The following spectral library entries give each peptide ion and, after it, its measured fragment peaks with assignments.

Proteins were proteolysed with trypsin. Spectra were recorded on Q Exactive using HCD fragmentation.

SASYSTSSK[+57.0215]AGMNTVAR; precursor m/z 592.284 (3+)
129.1018;0.430
130.0859;0.136
131.0811;0.721 a2
136.0752;0.468 Imm-Y
143.1176;0.097 int(VA-CO)
147.1122;0.233
159.0757;0.529 b2
171.1121;0.084 int(VA)
175.1181;0.202 y1
186.1233;0.122
199.1070;0.085
200.1385;0.081
201.1227;0.082 int(TV)
218.1494;0.276
223.1068;0.529 int(SY-CO)
228.0983;0.115 b3-H2O
228.1332;0.487
234.1438;0.448
246.1076;0.217 b3
251.1017;0.158 int(SY)
260.0861;0.108
333.1535;0.090
361.1496;0.074
363.1660;0.087
365.2173;0.521
375.2013;0.539
401.2184;0.078
446.2338;0.233
462.2330;0.089
473.7747;0.117
479.2592;0.136
502.7683;0.101 y9++
517.2186;0.080
523.2328;0.081
533.5894;0.205
545.2186;0.074
546.2897;0.125
560.3166;0.135 y5
574.3209;0.097
575.3216;0.132
582.7664;0.140
583.2779;0.110
586.2755;0.083 parent-H2O+++
589.7986;0.425 y11++
631.3159;0.081 y12-H2O++
637.3196;0.099
638.3253;0.101
640.3221;0.390 y12++
658.3099;0.088
665.8276;0.142
674.8323;0.092 y13-H2O++
683.8380;1.000 y13++
701.3427;0.102
748.3740;0.463 y7
765.3692;0.314 y14++
774.8708;0.136
775.3781;0.203
799.8767;0.098 y15-H2O++
808.8842;0.750 y15++
819.4105;0.444 y8
948.3907;0.200
1004.5320;0.104 y9
1091.5627;0.098 y10
1178.5961;0.082 y11
ID confidence: probable, 90%

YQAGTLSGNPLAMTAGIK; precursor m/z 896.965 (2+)
129.1020;0.294 y1-H2O
136.0752;1.000 Imm-Y
143.1173;0.542
147.1121;0.284 y1
169.1330;0.166
175.1183;0.518
181.0963;0.403
197.1268;0.160
201.1225;0.212
242.1486;0.185 int(AGI)
256.2007;0.679
258.1071;0.235
263.0685;0.570
275.1009;0.183 b2-NH3
284.1955;0.406
288.2010;0.263
289.1536;0.264
292.1278;0.962 b2
317.1485;0.256
325.1852;0.161 int(NPL)
363.1637;0.268 b3
369.2219;0.480
376.1515;0.617
447.2246;0.168
475.2217;0.229
489.3042;0.194 y5
503.2207;0.196 b5-H2O
548.2582;0.168
557.3307;0.301
559.2761;0.223
620.3443;0.201 y6
675.3373;0.224
691.3818;0.156 y7
776.3647;0.159
831.4523;0.362
875.4307;0.246
879.4352;0.222
887.4287;0.170
887.9420;0.192
888.4396;0.240
899.4969;0.292
901.5148;0.844 y9
944.5453;0.171
990.4594;0.246
1015.5561;0.202 y10
1019.4997;0.216
1069.6018;0.482
1072.5740;0.556 y11
1085.5793;0.216
1090.5354;0.375
1117.5518;0.163
1118.5231;0.570
1159.6104;0.971 y12
1168.6611;0.234
1189.5652;0.497
1272.6947;0.415 y13
1290.6692;0.156
1297.6777;0.245
1318.5961;0.538
1386.7184;0.459
1417.6805;0.193
1430.7628;0.341 y15
1501.7993;0.615 y16
1508.7164;0.229
ID confidence: confident, 99%

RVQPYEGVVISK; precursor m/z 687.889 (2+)
96.7759;0.101
101.0710;0.351 Imm-Q
102.0548;0.072 Imm-E
110.0712;0.114
120.0807;0.179
129.1019;0.430 y1-H2O
130.0858;0.146 y1-NH3
136.0752;0.161 Imm-Y
143.1174;0.127
147.1121;0.383 y1
173.1282;0.137 int(IS-CO)
175.1180;0.389
187.1432;0.154
200.1380;0.144
201.1225;0.135 int(IS)
202.0808;0.090
213.1586;0.075 int(VI)
215.1374;0.149
216.1325;0.165 y2-H2O
219.1483;0.151
229.1171;0.072
234.1438;0.943 y2
243.1331;0.078
247.1433;0.156
276.1331;0.108
312.2269;0.121 int(VVI)
347.2282;0.301 y3
375.1984;0.112
384.2345;0.102 b3
415.7075;0.088 b7++
446.2946;0.092 y4
447.7068;0.094
452.2172;0.102
465.2430;0.185 b8++
468.7437;0.198
500.7453;1.000
514.7773;0.163 b9++
555.7687;0.097
556.2623;0.093
572.3513;0.179
644.3444;0.068 b5
670.3632;0.265
671.3506;0.297
678.3215;0.071
678.8935;0.107
679.3841;0.185 parent-NH3++
766.3782;0.069
773.3863;0.112 b6
774.4052;0.157
788.3665;0.123
830.4074;0.233 b7
842.5059;0.212
901.4758;0.083
903.4363;0.121
917.3943;0.096
929.4791;0.492 b8
936.4791;0.200
1000.4814;0.515
1028.5464;0.733 b9
1030.5125;0.092
1113.6467;0.186
1141.6333;0.464 b10
1228.6586;0.176 b11
1229.6263;0.085
ID confidence: confident, 99%